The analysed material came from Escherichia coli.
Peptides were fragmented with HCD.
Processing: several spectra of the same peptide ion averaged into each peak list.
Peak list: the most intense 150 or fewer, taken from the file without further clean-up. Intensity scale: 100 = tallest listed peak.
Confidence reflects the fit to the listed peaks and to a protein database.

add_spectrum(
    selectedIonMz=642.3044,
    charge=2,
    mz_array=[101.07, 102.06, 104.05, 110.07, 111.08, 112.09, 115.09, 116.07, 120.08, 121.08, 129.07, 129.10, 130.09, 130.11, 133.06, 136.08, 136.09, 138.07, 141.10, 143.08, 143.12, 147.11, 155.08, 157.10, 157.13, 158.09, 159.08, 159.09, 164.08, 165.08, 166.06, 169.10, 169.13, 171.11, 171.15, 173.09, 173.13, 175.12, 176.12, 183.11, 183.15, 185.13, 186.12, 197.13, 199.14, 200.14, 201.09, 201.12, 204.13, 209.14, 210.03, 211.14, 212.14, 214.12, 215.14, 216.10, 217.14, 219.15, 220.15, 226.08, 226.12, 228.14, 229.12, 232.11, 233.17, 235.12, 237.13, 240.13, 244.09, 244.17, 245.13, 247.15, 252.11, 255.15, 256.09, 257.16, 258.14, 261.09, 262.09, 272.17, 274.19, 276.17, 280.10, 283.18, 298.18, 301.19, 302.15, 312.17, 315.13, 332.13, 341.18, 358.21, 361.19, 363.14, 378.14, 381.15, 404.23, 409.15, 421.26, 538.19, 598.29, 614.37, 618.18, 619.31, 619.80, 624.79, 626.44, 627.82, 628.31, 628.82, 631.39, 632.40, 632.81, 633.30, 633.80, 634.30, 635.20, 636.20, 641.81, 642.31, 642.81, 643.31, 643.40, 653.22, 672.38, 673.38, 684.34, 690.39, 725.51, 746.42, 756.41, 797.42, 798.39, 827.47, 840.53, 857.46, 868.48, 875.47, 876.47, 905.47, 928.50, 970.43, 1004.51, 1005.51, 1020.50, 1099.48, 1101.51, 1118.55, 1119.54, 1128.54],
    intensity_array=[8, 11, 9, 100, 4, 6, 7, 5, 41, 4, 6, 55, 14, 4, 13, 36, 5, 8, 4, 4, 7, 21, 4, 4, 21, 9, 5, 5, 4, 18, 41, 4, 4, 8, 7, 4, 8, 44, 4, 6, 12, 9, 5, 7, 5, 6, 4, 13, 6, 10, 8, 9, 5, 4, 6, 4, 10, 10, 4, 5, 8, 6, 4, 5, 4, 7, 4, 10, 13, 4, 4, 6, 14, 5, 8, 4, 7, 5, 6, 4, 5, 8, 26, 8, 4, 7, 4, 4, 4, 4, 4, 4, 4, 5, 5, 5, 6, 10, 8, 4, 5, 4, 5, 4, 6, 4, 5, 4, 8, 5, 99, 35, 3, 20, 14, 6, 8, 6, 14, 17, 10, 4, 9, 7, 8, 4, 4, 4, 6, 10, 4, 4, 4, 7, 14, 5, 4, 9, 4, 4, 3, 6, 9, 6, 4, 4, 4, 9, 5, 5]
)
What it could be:
1) (+27.99)-HNEEDPIFVR	very high
Mods: formylation on the N-terminus | Molecular formula: C56H82N16O19 | Theoretical neutral mass: 1282.5942 Da | Intensity explained: 50% | Cleavages seen: 8 of 9 | Order taken from the database: P6-I7
Peak labels: 175.12 (y1), 274.19 (y2), 421.26 (y3), 631.39 (y5), 746.42 (y6), 875.47 (y7), 1004.51 (y8), 1118.55 (y9), 166.06 (b1), 280.10 (b2), 409.15 (b3), 538.19 (b4), 653.22 (b5), 158.09 (y1-NH3), 257.16 (y2-NH3), 404.23 (y3-NH3), 614.37 (y5-NH3), 857.46 (y7-H2O), 1101.51 (y9-NH3), 262.09 (b2-H2O), 635.20 (b5-H2O), 138.07 (a1), 252.11 (a2), 381.15 (a3), 633.30 (precursor-H2O++), 642.31 (precursor++), 183.15 (int. PI-CO), 211.14 (int. PI), 216.10 (int. NE-CO), 219.15 (int. FV-CO), 226.08 (int. NE-H2O), 244.09 (int. NE), 247.15 (int. FV), 358.21 (int. PIF), 102.06 (E immonium), 110.07 (H immonium), 112.09 (R-NH3 immonium), 120.08 (F immonium), 111.08 (H immonium isotope), 121.08 (F immonium isotope), 176.12 (y1 isotope), 632.40 (y5 isotope), 633.80 (precursor-H2O++ isotope), 634.30 (precursor-H2O++ 2nd isotope), 636.20 (b5-H2O isotope), 642.81 (precursor++ isotope), 643.31 (precursor++ 2nd isotope), 876.47 (y7 isotope), 1005.51 (y8 isotope), 1119.54 (y9 isotope)